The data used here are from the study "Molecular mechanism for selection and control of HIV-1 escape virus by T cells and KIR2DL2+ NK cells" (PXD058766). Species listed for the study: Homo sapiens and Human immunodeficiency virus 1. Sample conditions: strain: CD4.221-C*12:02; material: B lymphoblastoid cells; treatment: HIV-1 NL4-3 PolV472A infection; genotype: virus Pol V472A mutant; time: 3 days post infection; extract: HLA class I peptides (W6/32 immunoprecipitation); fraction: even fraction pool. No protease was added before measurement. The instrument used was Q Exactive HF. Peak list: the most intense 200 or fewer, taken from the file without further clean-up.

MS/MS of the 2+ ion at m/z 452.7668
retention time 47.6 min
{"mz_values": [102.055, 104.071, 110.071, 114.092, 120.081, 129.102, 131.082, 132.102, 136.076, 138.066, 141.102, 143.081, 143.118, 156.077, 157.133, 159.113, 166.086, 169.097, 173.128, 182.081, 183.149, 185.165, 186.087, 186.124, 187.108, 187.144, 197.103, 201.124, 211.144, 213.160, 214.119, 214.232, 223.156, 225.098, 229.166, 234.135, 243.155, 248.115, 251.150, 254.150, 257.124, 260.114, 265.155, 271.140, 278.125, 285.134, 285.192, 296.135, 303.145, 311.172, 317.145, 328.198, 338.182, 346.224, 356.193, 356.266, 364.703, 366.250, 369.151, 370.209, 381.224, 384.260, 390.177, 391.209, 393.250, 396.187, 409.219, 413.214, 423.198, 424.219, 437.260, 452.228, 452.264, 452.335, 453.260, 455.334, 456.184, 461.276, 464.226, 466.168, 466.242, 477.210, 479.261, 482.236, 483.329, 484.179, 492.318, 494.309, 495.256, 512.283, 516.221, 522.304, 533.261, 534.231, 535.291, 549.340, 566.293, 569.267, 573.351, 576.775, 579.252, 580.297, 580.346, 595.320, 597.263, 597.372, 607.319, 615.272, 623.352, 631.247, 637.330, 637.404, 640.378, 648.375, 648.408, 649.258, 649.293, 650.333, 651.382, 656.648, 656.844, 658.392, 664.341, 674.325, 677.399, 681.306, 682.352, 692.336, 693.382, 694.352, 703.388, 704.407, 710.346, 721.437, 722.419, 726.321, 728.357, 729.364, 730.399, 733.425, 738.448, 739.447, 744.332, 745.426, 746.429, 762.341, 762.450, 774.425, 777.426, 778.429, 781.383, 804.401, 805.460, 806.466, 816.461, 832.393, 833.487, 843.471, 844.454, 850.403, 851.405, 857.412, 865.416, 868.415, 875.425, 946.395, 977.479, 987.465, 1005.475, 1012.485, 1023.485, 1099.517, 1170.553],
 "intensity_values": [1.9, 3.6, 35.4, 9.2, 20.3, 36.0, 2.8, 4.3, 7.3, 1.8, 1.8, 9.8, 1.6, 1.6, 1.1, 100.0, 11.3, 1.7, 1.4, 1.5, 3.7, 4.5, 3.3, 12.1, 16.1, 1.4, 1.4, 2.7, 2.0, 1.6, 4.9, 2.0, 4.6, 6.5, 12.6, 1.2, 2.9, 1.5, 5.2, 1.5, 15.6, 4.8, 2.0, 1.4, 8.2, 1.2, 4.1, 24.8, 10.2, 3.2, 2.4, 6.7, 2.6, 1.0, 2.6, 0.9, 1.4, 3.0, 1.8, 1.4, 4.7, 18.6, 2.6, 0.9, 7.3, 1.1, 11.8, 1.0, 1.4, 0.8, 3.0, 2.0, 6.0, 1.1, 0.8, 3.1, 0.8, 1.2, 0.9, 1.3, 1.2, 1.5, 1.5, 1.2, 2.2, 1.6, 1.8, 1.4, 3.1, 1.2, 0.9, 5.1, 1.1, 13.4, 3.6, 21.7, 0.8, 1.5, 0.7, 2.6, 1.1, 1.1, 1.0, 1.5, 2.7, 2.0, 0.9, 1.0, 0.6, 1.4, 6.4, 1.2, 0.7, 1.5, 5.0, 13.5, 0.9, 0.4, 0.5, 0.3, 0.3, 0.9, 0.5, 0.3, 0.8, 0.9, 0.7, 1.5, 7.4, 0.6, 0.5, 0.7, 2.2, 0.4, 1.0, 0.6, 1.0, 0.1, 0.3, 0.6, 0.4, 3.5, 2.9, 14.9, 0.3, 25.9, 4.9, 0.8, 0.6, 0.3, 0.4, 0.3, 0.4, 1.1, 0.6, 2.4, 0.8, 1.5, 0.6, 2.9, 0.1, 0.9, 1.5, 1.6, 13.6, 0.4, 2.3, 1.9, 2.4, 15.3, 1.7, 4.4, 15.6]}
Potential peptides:
- AANVGVKVF | 99%
Mods: none
Formula: C42H69N11O11
Calculated mass: 903.5178 Da
Share of listed intensity explained: 18%
Bond coverage: 8 of 8
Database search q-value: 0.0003
Source protein: Transthyretin (TTR, O46375)
Neutral mass: 903.519 Da
Order not fixed by the main ion series: none
Peaks accounted for: imm(F) (120.08) | b2 (143.08) | y1 (166.09) | b3 (257.12) | y2 (265.16) | a4 (328.20) | b4-H2O (338.18) | b4 (356.19) | y3 (393.25) | b5-NH3 (396.19) | b5 (413.21) | y4 (492.32) | b6-NH3 (495.26) | b6 (512.28) | y5 (549.34) | b7-NH3 (623.35) | b7 (640.38) | y6 (648.41) | b8-H2O (721.44) | b8-NH3 (722.42) | b8 (739.45) | y7-NH3 (745.43) | y7-NH3 isotope (746.43) | y7 (762.45) | y8-NH3 (816.46) | y8 (833.49)